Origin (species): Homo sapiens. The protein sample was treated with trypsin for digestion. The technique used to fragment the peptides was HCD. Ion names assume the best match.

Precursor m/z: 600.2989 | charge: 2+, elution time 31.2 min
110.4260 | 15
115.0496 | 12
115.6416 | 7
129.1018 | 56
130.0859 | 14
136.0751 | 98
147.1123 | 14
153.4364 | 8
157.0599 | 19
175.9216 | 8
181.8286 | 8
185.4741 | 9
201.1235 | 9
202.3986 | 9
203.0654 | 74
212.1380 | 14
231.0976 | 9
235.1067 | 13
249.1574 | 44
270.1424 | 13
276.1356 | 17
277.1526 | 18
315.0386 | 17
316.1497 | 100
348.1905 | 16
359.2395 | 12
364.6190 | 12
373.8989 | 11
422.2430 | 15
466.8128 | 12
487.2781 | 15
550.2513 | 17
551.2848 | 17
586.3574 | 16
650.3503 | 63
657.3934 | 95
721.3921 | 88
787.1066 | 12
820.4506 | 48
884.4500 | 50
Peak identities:
m/z 147.1123: y1
m/z 422.2430: y3
m/z 551.2848: y4
m/z 650.3503: y5
m/z 721.3921: y6
m/z 884.4500: y7
m/z 203.0654: b2
m/z 316.1497: b3
m/z 550.2513: b5
m/z 129.1018: y1-H2O
m/z 130.0859: y1-NH3
m/z 586.3574: y5-CH4SO
m/z 657.3934: y6-CH4SO
m/z 820.4506: y7-CH4SO
m/z 235.1067: int(YA)
m/z 249.1574: int(LY-CO)
m/z 276.1356: int(M(ox)K)
m/z 277.1526: int(LY)
m/z 348.1905: int(LYA)
m/z 136.0751: Y immonium
Interpretation: SDLYAVEM(ox)KK
Confidence: firm
Other contenders: nothing close
Molecular formula: C52H86N12O18S
Theoretical neutral mass: 1198.5904 Da
Precursor error: -5.9 ppm
Backbone bonds with an ion: 7 of 9
Protein: Omega-amidase NIT2 (NIT2, Q9NQR4)
Location: 266-275
Organism: Homo sapiens
Order taken from the database: S1-D2, M8-K9